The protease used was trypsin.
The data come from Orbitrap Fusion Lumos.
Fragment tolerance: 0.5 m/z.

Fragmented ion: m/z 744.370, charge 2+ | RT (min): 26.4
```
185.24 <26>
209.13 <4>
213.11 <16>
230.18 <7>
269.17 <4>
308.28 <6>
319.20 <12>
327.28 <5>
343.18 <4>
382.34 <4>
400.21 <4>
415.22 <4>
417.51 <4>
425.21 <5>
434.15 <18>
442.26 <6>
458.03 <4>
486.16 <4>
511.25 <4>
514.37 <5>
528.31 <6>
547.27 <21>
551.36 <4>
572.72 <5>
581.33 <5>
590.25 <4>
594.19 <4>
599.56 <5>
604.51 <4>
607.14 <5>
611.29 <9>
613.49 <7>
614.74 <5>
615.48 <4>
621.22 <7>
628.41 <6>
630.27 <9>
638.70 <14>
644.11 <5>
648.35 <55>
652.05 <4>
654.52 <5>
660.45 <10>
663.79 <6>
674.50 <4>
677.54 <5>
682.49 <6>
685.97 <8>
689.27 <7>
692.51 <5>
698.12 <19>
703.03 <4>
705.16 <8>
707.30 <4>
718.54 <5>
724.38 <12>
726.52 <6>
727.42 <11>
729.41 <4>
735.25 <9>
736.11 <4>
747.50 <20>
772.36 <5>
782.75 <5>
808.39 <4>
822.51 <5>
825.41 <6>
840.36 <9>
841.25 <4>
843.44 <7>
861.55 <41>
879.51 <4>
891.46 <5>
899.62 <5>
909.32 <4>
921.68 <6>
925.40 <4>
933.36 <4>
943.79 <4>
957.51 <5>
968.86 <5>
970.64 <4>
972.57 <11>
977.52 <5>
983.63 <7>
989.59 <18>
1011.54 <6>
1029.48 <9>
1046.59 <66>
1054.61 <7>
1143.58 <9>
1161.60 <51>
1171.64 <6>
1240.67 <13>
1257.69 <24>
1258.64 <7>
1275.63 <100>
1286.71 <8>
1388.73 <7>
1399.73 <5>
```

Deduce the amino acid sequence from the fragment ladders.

Precursor m/z 744.370 at 2+ works out to 1486.725 Da neutral mass.

y ladder, starting at 19.018 for water plus a proton, read from the C-terminus:
y(n) 319.20: +300.18 = a gap that may be H + Y, or N + W (this step gives no order)
y(n) 434.15: +114.95 = D
y(n) 547.27: +113.12 = L/I
y(n) 648.35: +101.08 = T
y(n) 747.50: +99.15 = V
y(n) 861.55: +114.05 = N
y(n) 989.59: +128.04 = K/Q
y(n) 1046.59: +57.00 = G
y(n) 1161.60: +115.01 = D
y(n) 1275.63: +114.03 = N
y(n) 1388.73: +113.10 = L/I
Beyond the last y ion, up to the whole peptide (MH+): 99.00 = V

b series read N-terminus first; origin at a proton (1.007):
b2 213.11: +212.10 = a gap that may be D + P, or L/I + V (this step gives no order)
b3 327.28: +114.17 = N
b4 442.26: +114.98 = D
b(n) 840.36: +398.10 = a gap (residues unknown)
b(n) 1054.61: +214.25 = a gap that may be D + V, or L/I + T (this step gives no order)

The steps fix VLNDG(K/Q)NVTLD[300.18 Da], where a mass stands for residues that they leave open. L stands for leucine or isoleucine, which have the same mass.

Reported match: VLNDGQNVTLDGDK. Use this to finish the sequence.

300.18 = GDK (calculated 300.143)
Whole peptide: calculated 1486.726 Da, measured 1486.725.

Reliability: very high
Explained peaks:
  185.24 a2
  213.11 b2
  319.20 y3
  327.28 b3
  425.21 b4-NH3
  434.15 y4
  442.26 b4
  547.27 y5
  630.27 y6-H2O
  638.70 y12 2+
  648.35 y6
  724.38 b7-NH3
  729.41 y7-H2O
  735.25 precursor-H2O 2+
  747.50 y7
  822.51 b8-H2O
  840.36 b8
  841.25 b8 isotope
  843.44 y8-H2O
  861.55 y8
  972.57 y9-NH3
  989.59 y9
  1029.48 y10-NH3
  1046.59 y10
  1054.61 b10
  1143.58 y11-H2O
  1161.60 y11
  1257.69 y12-H2O
  1275.63 y12
  1388.73 y13